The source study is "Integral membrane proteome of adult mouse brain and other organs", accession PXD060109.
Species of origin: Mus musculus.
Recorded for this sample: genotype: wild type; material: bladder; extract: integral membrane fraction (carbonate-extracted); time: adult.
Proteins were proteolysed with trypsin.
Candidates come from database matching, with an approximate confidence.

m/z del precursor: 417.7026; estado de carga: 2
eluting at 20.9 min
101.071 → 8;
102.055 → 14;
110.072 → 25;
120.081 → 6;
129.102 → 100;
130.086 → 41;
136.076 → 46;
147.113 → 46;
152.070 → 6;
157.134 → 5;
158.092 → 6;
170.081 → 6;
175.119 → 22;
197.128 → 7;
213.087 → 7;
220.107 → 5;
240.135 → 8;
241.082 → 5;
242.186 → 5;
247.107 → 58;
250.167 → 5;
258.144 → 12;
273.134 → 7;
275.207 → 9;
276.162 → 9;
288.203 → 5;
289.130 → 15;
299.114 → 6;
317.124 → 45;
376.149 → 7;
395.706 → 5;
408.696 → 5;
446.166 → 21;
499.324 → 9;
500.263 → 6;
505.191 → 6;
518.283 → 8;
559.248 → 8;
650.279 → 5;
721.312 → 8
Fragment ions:
- y1, 147.11
- y4, 518.28
- b3, 317.12
- b4, 446.17
- b5, 559.25
- y1-H2O, 129.10
- y1-NH3, 130.09
- y2-H2O, 258.14
- y4-H2O, 500.26
- b3-H2O, 299.11
- a2, 158.09
- a3, 289.13
- prec-H2O 2+, 408.70
- immonium E, 102.06
Possible sequences:
- NAMELEK	likely
- PM(ox)SNLEK	long shot
More than one sequence is compatible with the scan.
Neutral mass: 833.391 Da